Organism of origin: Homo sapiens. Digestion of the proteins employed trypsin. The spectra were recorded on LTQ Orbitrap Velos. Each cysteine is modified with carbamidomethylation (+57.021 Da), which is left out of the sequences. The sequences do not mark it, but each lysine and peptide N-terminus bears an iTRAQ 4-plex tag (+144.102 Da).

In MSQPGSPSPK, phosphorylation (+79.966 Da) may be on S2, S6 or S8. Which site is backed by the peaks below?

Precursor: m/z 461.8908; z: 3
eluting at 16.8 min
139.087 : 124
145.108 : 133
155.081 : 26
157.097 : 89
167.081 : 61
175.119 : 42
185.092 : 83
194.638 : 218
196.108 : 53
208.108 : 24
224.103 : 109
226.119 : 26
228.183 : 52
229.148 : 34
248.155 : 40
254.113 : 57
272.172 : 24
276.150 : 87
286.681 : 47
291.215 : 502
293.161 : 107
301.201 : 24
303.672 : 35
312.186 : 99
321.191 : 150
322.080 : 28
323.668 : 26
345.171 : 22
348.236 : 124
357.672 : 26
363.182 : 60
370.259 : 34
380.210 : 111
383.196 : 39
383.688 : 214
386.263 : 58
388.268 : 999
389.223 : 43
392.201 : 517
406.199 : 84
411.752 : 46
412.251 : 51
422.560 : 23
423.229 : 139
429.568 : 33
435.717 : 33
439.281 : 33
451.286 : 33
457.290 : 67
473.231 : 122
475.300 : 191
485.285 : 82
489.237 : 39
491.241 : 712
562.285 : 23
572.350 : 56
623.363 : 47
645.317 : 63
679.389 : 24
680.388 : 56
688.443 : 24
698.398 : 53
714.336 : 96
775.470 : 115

The site of modification is S6; the peptide is MSQPGS(ph)PSPK. y4²⁺ at 286.681, y3 at 475.300 and y4 at 572.350 will fit S6 but will not fit S8. Checked against b2 at 363.182, b3 at 491.241 and b5 at 645.317: S6 fits, no fit for S2.

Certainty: 0.99
Interpreted peaks: whole tag (145.11) | int(PG) (155.08) | int(PS-CO) (157.10) | int(PS-H2O) (167.08) | int(PS) (185.09) | y2²⁺ (194.64) | int(QP) (226.12) | y3-H2O²⁺ (229.15) | a1 (248.16) | b1 (276.15) | y4²⁺ (286.68) | y1 (291.22) | y5-H3PO4²⁺ (321.19) | int(PGS(ph)) (322.08) | b2-H2O (345.17) | b2 (363.18) | y2-H2O (370.26) | y2 (388.27) | y3-H2O (457.29) | b3-H2O (473.23) | y3 (475.30) | b3 (491.24) | y4 (572.35) | b5 (645.32) | y6-H3PO4 (698.40) | b6-H3PO4 (714.34)